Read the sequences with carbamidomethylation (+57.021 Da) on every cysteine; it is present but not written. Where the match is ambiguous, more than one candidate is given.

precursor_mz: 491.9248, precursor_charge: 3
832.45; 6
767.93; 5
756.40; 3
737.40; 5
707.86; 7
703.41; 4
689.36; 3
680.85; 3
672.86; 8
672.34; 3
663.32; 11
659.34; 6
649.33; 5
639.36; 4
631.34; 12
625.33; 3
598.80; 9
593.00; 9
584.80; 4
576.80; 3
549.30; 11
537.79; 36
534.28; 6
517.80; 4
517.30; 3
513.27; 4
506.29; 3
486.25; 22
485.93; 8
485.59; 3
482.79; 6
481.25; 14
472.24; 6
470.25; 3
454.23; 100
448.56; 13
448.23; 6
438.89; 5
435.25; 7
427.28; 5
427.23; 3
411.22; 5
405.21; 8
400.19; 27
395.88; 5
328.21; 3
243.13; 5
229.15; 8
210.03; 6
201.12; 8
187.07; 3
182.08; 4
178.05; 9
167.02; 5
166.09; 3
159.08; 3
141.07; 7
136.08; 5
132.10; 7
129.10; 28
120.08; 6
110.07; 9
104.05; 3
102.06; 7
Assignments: 132.10 (y1 +L); 481.25 (y7 2+); 537.79 (y8 2+ +L); 659.34 (y10 2+ +QD); 400.19 (b3 +RQD); 243.13 (y2-H2O); 472.24 (y7-H2O 2+); 470.25 (b7-NH3 2+); 534.28 (b8-NH3 2+); 598.80 (b9-NH3 2+); 663.32 (b10-NH3 2+); 486.25 (precursor-NH3 3+); 102.06 (imm(E)); 104.05 (imm(M))
Hits: {"RQDLMRRQEEL": "90%"}
Formula: C59H104N22O20S
Measured neutral mass: 1472.753 Da

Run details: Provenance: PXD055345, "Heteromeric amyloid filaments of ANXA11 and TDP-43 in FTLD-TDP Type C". Organism: Homo sapiens. Conditions of this sample: material: prefrontal cortex, sarkosyl-insoluble filament extract; clinical group: FTLD-TDP type C; extract: sarkosyl-insoluble, chymotrypsin digest; fraction: 2. Enzyme used for proteolysis: chymotrypsin. Precursors were fragmented using HCD; instrument: Q Exactive Plus.